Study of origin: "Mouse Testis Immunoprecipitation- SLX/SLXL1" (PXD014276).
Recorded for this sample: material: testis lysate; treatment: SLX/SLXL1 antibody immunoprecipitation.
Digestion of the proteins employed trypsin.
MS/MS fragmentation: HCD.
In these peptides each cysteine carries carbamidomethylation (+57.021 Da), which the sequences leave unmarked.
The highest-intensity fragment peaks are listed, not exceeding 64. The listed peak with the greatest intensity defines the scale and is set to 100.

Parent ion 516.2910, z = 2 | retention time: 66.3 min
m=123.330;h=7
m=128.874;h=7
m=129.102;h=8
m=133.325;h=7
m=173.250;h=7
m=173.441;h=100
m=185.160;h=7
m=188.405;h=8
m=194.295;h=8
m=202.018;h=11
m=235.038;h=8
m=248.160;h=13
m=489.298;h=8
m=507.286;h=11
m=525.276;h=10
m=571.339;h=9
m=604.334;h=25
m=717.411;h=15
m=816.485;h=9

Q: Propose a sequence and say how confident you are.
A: QSVIDLQTK, 99%

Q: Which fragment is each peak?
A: 248.160 -> y2; 489.298 -> y4; 604.334 -> y5; 717.411 -> y6; 816.485 -> y7; 129.102 -> y1-H2O; 525.276 -> b5-H2O; 507.286 -> p-H2O^2

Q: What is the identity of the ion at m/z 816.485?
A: The signal at m/z 816.485 is annotated y7: the last 7 residues (VIDLQTK), charge 1+.

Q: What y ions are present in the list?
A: y2, y4, y5, y6 and y7.

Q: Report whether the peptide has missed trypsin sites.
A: Zero missed sites.